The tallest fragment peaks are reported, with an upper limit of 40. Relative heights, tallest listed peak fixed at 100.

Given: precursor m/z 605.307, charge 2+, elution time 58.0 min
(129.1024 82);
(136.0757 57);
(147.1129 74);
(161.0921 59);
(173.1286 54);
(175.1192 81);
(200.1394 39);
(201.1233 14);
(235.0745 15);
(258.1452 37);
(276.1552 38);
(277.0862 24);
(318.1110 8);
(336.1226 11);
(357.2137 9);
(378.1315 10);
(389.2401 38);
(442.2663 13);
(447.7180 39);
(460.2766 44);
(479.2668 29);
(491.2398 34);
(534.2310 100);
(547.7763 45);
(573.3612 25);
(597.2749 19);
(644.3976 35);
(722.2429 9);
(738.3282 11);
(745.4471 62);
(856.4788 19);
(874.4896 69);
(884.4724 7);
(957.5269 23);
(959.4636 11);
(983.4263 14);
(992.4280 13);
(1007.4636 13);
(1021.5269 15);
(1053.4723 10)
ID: TSM[Oxidation]ETALALEK, probability 0.99
PTMs: oxidation on M3; Molecular formula: C50H88N12O20S; Protein: F-box only protein 22 (FBXO22, Q8NEZ5); Protein's organism: Homo sapiens; Residues the ladder does not order: T1-S2
Ion assignments: 147.11 y1+, 276.16 y2+, 389.24 y3+, 460.28 y4+, 573.36 y5+, 644.40 y6+, 745.45 y7+, 874.49 y8+, 1021.53 y9+, 336.12 b3+, 129.10 y1-H2O+, 258.15 y2-H2O+, 442.27 y4-H2O+, 856.48 y8-H2O+, 957.53 y9-CH4SO+, 318.11 b3-H2O+, 161.09 a2+, 235.07 internal SM[Oxidation], 277.09 internal M[Oxidation]E, 357.21 internal TALA, 378.13 internal M[Oxidation]ET

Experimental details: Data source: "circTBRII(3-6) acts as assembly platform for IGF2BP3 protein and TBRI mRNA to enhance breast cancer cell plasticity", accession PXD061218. The analysed material came from Homo sapiens. The sample was digested using trypsin. Precursors were fragmented using HCD; instrument: Orbitrap Exploris 480.